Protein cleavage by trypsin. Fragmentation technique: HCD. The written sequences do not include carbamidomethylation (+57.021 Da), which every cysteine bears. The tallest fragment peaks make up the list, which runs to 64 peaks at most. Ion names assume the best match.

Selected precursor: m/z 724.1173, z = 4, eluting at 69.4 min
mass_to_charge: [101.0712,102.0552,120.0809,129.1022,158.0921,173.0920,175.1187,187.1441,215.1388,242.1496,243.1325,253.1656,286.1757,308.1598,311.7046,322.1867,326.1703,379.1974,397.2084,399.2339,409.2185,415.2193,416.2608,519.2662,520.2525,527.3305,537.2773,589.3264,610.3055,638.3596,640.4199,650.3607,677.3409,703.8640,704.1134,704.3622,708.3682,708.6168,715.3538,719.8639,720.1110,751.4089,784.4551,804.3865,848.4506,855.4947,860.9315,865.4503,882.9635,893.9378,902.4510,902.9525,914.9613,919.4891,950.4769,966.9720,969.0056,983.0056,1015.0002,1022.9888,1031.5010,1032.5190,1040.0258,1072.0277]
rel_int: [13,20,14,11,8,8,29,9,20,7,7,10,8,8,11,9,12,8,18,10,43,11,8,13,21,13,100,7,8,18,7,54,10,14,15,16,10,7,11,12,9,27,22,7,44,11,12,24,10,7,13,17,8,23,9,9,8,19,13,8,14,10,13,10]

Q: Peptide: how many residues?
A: Length: 23 residues.

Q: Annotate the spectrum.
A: y1 +R at 175.1187 | y2 +F at 322.1867 | y3 +S at 409.2185 | y4 +Q at 537.2773 | y5 +L at 650.3607 | y6 +T at 751.4089 | y7 +N at 865.4503 | y13^2 at 804.3865 | y14^2 +L at 860.9315 | b3 +LRE at 399.2339 | b4 +K at 527.3305 | b14^2 at 914.9613 | b14^3 at 610.3055 | b15^2 +A at 950.4769 | b16^2 +E at 1015.0002 | b17^2 +N at 1072.0277 | y1-NH3 at 158.0921 | y4-H2O at 519.2662 | y4-NH3 at 520.2525 | b2-NH3 at 253.1656 | b5-H2O^2 at 311.7046 | precursor-NH3^4 at 719.8639 | internal TL-CO at 187.1441 | internal TL at 215.1388 | internal LQ at 242.1496 | imm Q at 101.0712 | imm E at 102.0552 | imm F at 120.0809 | precursor-NH3^4+i at 720.1110

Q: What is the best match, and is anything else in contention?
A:
1) LREKLQEEM[Oxidation]LQREEAENTLQSFR 99%

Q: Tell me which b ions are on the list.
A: b3, b4, b14, b15, b16 and b17.

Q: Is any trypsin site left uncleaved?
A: 3 missed, following R2, K4 and R12.

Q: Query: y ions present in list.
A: y1, y2, y3, y4, y5, y6, y7, y13 and y14.

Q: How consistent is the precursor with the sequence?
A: Since the calculated m/z is 724.1173, the error works out to 0.0 ppm.